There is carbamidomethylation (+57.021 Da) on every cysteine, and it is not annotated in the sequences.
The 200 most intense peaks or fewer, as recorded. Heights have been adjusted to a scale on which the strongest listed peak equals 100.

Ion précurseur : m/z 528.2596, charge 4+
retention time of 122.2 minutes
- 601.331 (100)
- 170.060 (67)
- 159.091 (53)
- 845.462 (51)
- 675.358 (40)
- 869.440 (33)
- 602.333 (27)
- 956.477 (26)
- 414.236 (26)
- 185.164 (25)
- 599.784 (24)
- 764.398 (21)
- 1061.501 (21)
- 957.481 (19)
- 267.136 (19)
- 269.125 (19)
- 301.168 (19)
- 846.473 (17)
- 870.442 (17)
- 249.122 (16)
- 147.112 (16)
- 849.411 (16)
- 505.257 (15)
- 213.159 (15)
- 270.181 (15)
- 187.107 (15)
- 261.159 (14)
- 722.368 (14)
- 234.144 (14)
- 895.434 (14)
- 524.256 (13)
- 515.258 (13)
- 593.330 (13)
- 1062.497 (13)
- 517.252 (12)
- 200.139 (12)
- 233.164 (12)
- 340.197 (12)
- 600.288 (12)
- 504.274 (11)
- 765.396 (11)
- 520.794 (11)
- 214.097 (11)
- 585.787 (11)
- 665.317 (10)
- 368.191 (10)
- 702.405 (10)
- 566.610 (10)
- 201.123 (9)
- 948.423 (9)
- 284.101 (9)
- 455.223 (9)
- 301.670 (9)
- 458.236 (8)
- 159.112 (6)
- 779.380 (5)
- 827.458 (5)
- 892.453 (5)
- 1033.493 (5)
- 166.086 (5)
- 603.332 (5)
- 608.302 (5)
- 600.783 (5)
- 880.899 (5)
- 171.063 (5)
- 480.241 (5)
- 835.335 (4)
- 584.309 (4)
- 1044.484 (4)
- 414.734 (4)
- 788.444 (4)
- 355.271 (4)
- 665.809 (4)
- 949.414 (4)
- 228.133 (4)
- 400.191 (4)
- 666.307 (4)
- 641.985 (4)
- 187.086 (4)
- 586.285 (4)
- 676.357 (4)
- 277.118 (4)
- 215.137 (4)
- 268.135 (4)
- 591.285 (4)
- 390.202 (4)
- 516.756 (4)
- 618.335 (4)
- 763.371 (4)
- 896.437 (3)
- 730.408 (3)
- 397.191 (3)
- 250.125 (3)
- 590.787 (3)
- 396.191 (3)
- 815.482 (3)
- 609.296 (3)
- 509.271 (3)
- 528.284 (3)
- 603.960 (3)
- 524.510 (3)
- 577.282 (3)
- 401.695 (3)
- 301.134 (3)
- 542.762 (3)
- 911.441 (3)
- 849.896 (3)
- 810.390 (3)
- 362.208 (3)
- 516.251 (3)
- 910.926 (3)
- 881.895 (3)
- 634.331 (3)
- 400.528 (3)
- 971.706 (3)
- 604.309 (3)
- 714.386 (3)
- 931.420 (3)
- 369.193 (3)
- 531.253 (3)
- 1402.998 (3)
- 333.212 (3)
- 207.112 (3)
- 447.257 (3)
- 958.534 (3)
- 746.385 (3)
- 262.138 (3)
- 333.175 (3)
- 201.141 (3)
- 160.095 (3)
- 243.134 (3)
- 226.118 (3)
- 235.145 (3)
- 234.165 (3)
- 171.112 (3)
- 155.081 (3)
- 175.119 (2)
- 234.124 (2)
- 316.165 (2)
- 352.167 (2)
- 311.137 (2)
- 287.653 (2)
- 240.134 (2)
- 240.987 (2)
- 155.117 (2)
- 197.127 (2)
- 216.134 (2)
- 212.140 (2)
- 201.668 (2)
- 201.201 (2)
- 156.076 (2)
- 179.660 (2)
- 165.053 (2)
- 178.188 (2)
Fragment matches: 147.112 [y(1)] | 234.144 [y(2)] | 333.212 [y(3)] | 447.257 [y(4)] | 504.274 [y(5)] | 601.331 [y(6)] | 301.168 [y(6)²⁺] | 764.398 [y(7)] | 895.434 [y(8)] | 516.756 [y(9)²⁺] | 603.960 [y(16)³⁺] | 641.985 [y(17)³⁺] | 301.134 [b(2)] | 608.302 [b(10)²⁺] | 216.134 [y(2)-H2O] | 584.309 [y(6)-NH3] | 746.385 [y(7)-H2O] | 284.101 [b(2)-NH3] | 397.191 [b(3)-NH3] | 835.335 [b(7)-NH3] | 948.423 [b(8)-NH3] | 1061.501 [b(9)-NH3] | 531.253 [b(9)-NH3²⁺] | 599.784 [b(10)-NH3²⁺] | 665.317 [b(11)-NH3²⁺] | 880.899 [b(15)-NH3²⁺] | 269.125 [internal PGN] | 368.191 [internal PGNV] | 455.223 [internal PGNVS] | 159.091 [immonium W] | 160.095 [immonium W isotope] | 235.145 [y(2) isotope] | 301.670 [y(6)²⁺ isotope] | 369.193 [internal PGNV isotope] | 600.288 [b(10)-NH3²⁺ isotope] | 602.333 [y(6) isotope] | 603.332 [y(6) 2nd isotope] | 765.396 [y(7) isotope] | 896.437 [y(8) isotope] | 1062.497 [b(9)-NH3 isotope]
Peptide matches:
* WNLGDHELLHMYPGNVSK (0.99)
Formula: C95H140N26O27S; Mass error: -0.4 ppm; Cleavages seen: 11 of 17; From protein: DNA polymerase subunit gamma-2 (POLG2, Q9UHN1); Position in protein: 304-321; Protein's organism: Homo sapiens; Residues whose order the peaks leave open: L3-L9

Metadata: Species of origin: Homo sapiens. Experimental condition: strain: K562; treatment: none (nuclear proteome); extract: nuclear extract, FASP digest; method: label-free, SAX fractionation; fraction: SAX pH 5. How were the ions fragmented? By HCD.